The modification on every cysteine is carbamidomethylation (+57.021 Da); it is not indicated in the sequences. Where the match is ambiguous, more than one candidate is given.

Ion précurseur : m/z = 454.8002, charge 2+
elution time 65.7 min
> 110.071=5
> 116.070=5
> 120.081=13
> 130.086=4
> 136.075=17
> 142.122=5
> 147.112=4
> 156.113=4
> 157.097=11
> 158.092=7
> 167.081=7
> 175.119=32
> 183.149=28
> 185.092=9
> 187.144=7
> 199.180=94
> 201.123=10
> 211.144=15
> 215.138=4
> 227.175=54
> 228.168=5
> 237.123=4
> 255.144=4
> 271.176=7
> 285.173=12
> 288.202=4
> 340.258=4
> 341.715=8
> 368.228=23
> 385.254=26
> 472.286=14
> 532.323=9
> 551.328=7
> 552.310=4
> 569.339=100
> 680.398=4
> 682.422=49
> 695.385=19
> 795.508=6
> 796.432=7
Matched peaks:
157.10	int(PS-CO)
158.09	y1-NH3
167.08	int(PS-H2O)
175.12	y1
183.15	int(LP-CO)
185.09	int(PS)
199.18	a2
211.14	int(LP)
227.18	b2
271.18	y2-NH3
285.17	y5++
288.20	y2
340.26	b3
341.72	y6++
368.23	y3-NH3
385.25	y3
472.29	y4
551.33	y5-H2O
552.31	y5-NH3
569.34	y5
682.42	y6
795.51	y7
ID: IILPSPIR
Certainty: 0.99
Calculated monoisotopic mass: 907.5855 Da | Error: +0.4 ppm | Explained intensity: 80% | Bonds covered: 7 of 7 | Species: Brugia malayi | Neutral mass: 907.586 Da

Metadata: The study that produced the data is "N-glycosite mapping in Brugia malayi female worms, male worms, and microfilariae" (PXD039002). Sample from Brugia malayi. Protease used: trypsin. Instrument and fragmentation method: Q Exactive, HCD.